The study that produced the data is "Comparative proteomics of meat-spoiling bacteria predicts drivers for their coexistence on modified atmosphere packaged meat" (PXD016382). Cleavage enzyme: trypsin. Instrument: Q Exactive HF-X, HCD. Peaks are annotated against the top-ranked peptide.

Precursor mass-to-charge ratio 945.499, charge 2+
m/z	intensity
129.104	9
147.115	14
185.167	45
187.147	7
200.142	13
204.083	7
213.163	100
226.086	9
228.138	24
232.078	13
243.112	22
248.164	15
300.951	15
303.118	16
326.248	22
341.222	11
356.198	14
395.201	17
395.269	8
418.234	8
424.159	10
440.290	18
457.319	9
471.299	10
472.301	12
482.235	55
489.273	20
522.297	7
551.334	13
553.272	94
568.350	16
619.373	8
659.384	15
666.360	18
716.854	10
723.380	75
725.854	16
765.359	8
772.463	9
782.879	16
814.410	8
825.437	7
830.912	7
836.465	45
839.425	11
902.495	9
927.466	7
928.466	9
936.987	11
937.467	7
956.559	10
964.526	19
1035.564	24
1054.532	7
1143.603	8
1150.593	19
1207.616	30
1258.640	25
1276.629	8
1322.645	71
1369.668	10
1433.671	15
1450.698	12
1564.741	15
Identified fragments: 147.115: y1, 248.164: y2, 395.201: y3, 482.235: y4, 553.272: y5, 666.360: y6, 723.380: y7, 836.465: y8, 964.526: y9, 1035.564: y10, 1150.593: y11, 1207.616: y12, 1322.645: y13, 1450.698: y14, 725.854: y14++, 1564.741: y15, 782.879: y15++, 839.425: y16++, 213.163: b2, 326.248: b3, 440.290: b4, 568.350: b5, 1054.532: b10, 129.104: y1-H2O, 418.234: y4-CH4SO, 489.273: y5-CH4SO, 659.384: y7-CH4SO, 772.463: y8-CH4SO, 1258.640: y13-CH4SO, 1433.671: y14-NH3, 716.854: y14-H2O++, 830.912: y16-NH3++, 185.167: a2, 936.987: prec-NH3++, 200.142: int LN-CO, 228.138: int LN, 243.112: int NQ, 341.222: int LLN, 356.198: int LNQ
Proposed peptides:
1. VLLNQN(deam)GDAQLGIASM(ox)TK	0.99
PTMs: deamidation on N6 and oxidation on M16
Chemical formula: C79H136N22O29S
Theoretical neutral mass: 1888.9564 Da
Intensity explained: 81%
Protein: serine-type D-Ala-D-Ala carboxypeptidase (RAK27_15080, A0AAW9K5Y1)
Species: Carnobacterium maltaromaticum
Neutral mass: 1888.983 Da
Order taken from the database: V1-L2